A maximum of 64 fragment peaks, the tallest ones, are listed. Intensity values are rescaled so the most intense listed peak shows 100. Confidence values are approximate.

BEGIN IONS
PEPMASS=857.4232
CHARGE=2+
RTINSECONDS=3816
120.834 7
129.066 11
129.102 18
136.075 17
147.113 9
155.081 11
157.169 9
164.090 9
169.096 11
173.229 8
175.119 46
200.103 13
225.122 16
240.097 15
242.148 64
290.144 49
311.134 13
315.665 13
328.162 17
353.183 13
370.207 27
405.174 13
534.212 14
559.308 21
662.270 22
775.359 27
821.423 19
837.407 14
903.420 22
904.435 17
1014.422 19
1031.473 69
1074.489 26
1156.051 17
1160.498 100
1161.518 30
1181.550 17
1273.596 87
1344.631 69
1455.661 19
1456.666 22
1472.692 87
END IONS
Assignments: y1 +R at 175.119; y2 +D at 290.144; y3 +D at 405.174; y4 +E at 534.212; y5 +Q at 662.270; y6 +I at 775.359; y7 +Q at 903.420; y8 +Q at 1031.473; y10 +LE at 1273.596; y11 +A at 1344.631; y12 +Q at 1472.692; b2 +IQ at 242.148; b3 +Q at 370.207; y12-NH3 at 1455.661; b2-NH3 at 225.122; b3-NH3 at 353.183; internal QA at 200.103; internal QQA at 328.162; y12-NH3 isotope at 1456.666
Hits:
  IQQALEQQIQEDDR, 0.99
Calculated mass: 1712.8329 Da
Matched intensity: 62%
Bond coverage: 11 of 13
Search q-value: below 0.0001
Precursor neutral mass: 1712.832 Da
Stretches of unproven order: I1-Q2, L5-E6

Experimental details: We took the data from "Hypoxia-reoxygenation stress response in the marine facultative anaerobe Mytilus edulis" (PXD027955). The sample was taken from Mytilus edulis. Sample details: material: digestive gland mitochondria; extract: phosphoprotein enrichment; treatment: normoxic control. The proteins were cleaved with trypsin. The mass spectrometer used for acquisition was Q Exactive.